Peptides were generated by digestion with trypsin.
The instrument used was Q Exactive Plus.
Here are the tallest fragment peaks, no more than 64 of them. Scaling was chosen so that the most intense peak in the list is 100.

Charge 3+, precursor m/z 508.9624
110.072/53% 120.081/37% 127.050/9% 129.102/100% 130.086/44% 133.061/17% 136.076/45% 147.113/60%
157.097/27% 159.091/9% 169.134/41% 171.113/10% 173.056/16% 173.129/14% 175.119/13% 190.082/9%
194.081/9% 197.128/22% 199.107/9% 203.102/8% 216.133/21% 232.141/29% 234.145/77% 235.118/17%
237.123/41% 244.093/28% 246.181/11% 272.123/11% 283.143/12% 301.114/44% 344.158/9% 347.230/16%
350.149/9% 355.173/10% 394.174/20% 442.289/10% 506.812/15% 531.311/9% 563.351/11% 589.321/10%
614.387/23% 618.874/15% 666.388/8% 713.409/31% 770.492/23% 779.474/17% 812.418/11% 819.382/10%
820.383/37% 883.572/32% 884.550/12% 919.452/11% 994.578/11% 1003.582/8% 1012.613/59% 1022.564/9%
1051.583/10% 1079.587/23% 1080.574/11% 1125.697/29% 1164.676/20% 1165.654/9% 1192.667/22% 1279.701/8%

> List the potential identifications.
VGDQIEIRPGIISK
Certainty: confident

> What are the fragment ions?
129.102 is a2, 130.086 is y1-NH3, 147.113 is y1, 157.097 is b2, 171.113 is int. GI, 173.056 is int. GD, 216.133 is y2-H2O, 234.145 is y2, 244.093 is int. DQ, 272.123 is b3, 301.114 is int. GDQ, 347.230 is y3, 442.289 is y8++, 506.812 is y9++, 563.351 is y10++, 614.387 is y6, 618.874 is y11-NH3++, 713.409 is y13++, 770.492 is y7, 883.572 is y8, 1012.613 is y9, 1125.697 is y10

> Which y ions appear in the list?
y1, y2, y3, y6, y7, y8, y9, y10 and y13.